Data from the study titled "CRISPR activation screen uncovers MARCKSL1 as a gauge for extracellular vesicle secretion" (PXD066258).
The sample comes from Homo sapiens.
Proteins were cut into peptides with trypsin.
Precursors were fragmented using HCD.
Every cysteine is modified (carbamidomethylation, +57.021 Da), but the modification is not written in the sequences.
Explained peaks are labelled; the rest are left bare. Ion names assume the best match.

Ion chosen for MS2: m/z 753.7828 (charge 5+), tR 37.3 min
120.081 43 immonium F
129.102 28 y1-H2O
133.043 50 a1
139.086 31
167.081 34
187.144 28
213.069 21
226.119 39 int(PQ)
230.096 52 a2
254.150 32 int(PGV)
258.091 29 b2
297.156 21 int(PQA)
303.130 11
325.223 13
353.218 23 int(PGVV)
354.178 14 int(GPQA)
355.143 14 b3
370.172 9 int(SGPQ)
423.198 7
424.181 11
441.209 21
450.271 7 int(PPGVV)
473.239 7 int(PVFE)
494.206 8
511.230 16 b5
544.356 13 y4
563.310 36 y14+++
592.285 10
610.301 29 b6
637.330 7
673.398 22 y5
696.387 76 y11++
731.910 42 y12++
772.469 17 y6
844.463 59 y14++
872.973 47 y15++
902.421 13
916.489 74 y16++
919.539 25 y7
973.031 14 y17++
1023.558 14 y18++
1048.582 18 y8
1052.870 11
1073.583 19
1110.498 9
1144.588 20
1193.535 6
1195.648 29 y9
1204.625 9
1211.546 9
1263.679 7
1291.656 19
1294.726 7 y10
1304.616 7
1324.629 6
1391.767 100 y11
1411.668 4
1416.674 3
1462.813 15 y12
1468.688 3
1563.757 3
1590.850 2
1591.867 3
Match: CPPGVVPACHNSKDTVTISGPQAPVFEFVEQLRK
Certainty: 0.99
Modified residues: only the fixed ones
Elemental formula: C166H262N46O50S2
Precursor mass error: -1.0 ppm
Backbone bonds with an ion: 18 of 33
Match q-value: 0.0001
Source protein: Fatty acid synthase (FASN, P49327)
Taxon: Homo sapiens
Observed mass: 3763.878 Da